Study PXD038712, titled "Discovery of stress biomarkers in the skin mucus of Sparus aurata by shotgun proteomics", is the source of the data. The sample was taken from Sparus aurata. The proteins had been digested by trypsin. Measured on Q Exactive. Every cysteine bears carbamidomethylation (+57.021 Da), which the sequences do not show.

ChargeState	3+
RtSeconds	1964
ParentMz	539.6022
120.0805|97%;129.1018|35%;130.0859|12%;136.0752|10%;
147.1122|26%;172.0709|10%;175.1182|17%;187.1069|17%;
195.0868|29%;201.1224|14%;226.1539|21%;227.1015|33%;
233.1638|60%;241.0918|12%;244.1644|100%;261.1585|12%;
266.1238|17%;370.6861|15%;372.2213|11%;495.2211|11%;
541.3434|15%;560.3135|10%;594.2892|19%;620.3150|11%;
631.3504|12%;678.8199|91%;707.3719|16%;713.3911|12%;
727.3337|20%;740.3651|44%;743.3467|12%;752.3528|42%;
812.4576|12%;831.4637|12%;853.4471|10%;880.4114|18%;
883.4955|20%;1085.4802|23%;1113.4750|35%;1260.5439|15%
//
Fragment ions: 147.1122 -> y(1), 244.1644 -> y(2), 372.2213 -> y(4), 678.8199 -> y(12) 2+, 752.3528 -> y(13) 2+, 261.1585 -> b(2), 129.1018 -> y(1)-H2O, 130.0859 -> y(1)-NH3, 226.1539 -> y(2)-H2O, 743.3467 -> y(13)-H2O 2+, 727.3337 -> b(13)-NH3 2+, 233.1638 -> a(2), 227.1015 -> internal-EP, 120.0805 -> imm F
Proposed sequence: LFSQREPEEEGAPK - good, 90%
Theoretical neutral mass: 1615.7842 Da; Precursor error: +0.4 ppm; Matched intensity: 57%; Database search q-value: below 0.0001; Residues whose order the peaks leave open: S3-E10, G11-A12